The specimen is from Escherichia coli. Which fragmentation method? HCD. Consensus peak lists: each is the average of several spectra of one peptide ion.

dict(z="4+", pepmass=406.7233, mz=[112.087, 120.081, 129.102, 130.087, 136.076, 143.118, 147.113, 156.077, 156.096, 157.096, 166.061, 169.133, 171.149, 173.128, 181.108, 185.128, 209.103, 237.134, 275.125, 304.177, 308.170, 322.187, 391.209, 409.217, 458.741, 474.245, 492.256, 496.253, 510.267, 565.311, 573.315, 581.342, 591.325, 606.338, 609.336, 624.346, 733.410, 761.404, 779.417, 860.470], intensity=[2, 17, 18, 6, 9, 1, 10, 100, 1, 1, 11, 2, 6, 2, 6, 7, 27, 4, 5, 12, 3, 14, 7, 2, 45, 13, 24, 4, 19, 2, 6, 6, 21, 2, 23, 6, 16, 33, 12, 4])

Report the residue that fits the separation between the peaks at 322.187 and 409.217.
Measured gap 87.030 versus residue mass 87.032: a match to serine (S).

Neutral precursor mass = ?
1622.864 Da = 4 × (m/z − 1.00728).

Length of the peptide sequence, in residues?
The peptide has 15 residues.

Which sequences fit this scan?
HAISTVVPSRPVSHH
Confidence: 99%

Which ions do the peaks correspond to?
| m/z | ion |
|---|---|
| 112.087 | imm R-NH3 |
| 156.077 | y1 |
| 181.108 | a2 |
| 185.128 | int(AI) |
| 209.103 | b2 |
| 275.125 | y2-H2O |
| 304.177 | b3-H2O |
| 322.187 | b3 |
| 391.209 | b4-H2O |
| 409.217 | b4 |
| 458.741 | y8 2+ |
| 492.256 | b5-H2O |
| 510.267 | b5 |
| 581.342 | a6 |
| 591.325 | b6-H2O |
| 609.336 | b6 |
| 624.346 | int(PSRPVS) |

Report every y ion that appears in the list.
y1 and y8.